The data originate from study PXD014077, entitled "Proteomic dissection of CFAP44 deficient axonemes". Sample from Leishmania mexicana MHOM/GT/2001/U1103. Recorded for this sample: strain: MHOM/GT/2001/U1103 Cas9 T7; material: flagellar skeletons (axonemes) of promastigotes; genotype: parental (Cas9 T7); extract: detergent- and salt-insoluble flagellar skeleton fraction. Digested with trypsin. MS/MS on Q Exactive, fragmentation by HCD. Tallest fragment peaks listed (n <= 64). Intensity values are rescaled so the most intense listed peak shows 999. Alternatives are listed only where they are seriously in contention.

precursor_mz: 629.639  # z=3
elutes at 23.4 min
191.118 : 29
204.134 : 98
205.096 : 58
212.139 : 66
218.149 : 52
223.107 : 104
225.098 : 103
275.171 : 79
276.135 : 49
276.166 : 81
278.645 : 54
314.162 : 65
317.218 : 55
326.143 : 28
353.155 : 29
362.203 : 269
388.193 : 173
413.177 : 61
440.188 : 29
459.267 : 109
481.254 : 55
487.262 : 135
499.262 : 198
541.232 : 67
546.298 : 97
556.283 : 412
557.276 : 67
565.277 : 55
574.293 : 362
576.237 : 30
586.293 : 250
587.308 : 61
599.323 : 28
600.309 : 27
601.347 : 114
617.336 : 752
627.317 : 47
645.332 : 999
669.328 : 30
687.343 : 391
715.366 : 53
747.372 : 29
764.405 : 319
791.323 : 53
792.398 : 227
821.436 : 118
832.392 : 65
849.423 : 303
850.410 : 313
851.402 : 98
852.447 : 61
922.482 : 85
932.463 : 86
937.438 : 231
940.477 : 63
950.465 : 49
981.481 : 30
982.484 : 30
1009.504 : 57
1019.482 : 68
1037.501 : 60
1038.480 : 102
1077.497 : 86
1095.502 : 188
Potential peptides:
* RGSSVSAFGTSYTSHSGAK (0.99)
PTMs: none; Elemental formula: C79H123N25O29; Calculated mass: 1885.8919 Da; Explained intensity: 82%; Bond coverage: 14 of 18; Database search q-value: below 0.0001; Protein: Uncharacterized protein (LMXM_22_0730, E9AVQ7); Protein's organism: Leishmania mexicana
Fragment ions:
191.118 : 29 (?)
204.134 : 98 (?)
205.096 : 58 (int(FG))
212.139 : 66 (?)
218.149 : 52 (y2)
223.107 : 104 (?)
225.098 : 103 (int(SH))
275.171 : 79 (y3)
276.135 : 49 (int(AFG))
276.166 : 81 (?)
278.645 : 54 (b6-H2O²⁺)
314.162 : 65 (b7-H2O²⁺)
317.218 : 55 (?)
326.143 : 28 (int(TSH))
353.155 : 29 (int(HSGA))
362.203 : 269 (y4)
388.193 : 173 (b4)
413.177 : 61 (int(TSHS))
440.188 : 29 (?)
459.267 : 109 (a5)
481.254 : 55 (y5-H2O)
487.262 : 135 (b5)
499.262 : 198 (y5)
541.232 : 67 (?)
546.298 : 97 (a6)
556.283 : 412 (b6-H2O)
557.276 : 67 (?)
565.277 : 55 (?)
574.293 : 362 (b6)
576.237 : 30 (?)
586.293 : 250 (y6)
587.308 : 61 (?)
599.323 : 28 (?)
600.309 : 27 (?)
601.347 : 114 (?)
617.336 : 752 (a7)
627.317 : 47 (b7-H2O)
645.332 : 999 (b7)
669.328 : 30 (y7-H2O)
687.343 : 391 (y7)
715.366 : 53 (?)
747.372 : 29 (?)
764.405 : 319 (a8)
791.323 : 53 (?)
792.398 : 227 (b8)
821.436 : 118 (?)
832.392 : 65 (b9-NH3)
849.423 : 303 (b9)
850.410 : 313 (y8)
851.402 : 98 (?)
852.447 : 61 (?)
922.482 : 85 (?)
932.463 : 86 (b10-H2O)
937.438 : 231 (y9)
940.477 : 63 (?)
950.465 : 49 (b10)
981.481 : 30 (?)
982.484 : 30 (?)
1009.504 : 57 (a11)
1019.482 : 68 (b11-H2O)
1037.501 : 60 (b11)
1038.480 : 102 (y10)
1077.497 : 86 (y11-H2O)
1095.502 : 188 (y11)